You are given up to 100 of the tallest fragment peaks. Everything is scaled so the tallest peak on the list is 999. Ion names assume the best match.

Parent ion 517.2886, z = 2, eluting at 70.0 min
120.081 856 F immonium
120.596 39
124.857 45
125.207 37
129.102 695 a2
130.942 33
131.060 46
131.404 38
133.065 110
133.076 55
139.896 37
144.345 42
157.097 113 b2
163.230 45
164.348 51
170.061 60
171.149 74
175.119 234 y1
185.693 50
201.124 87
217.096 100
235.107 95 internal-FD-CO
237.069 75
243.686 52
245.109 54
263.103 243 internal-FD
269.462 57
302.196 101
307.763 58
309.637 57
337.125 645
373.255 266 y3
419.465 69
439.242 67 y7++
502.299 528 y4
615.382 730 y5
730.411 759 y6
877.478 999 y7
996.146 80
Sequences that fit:
1. GVFDIEVVR	almost certain, 99%
Modifications: none
Molecular formula: C47H76N12O14
Matched intensity: 72%
From protein: Toxic anion resistance protein (THSYN_22235, A0A2K8UCS5)
Protein positions: 320-328
Measured neutral mass: 1032.563 Da

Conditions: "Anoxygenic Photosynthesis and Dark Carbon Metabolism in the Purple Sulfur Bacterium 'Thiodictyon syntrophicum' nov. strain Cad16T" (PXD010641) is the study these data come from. Material from Candidatus Thiodictyon syntrophicum str. Cad16 was analysed. The sample: strain: Cad16T; genome: GCA_002813775.1; material: cells from in situ dialysis bag culture; medium: autotrophic Pfennig's medium II; setting: Lake Cadagno chemocline, in situ. Digested with trypsin. Run on Q Exactive, fragmented with HCD.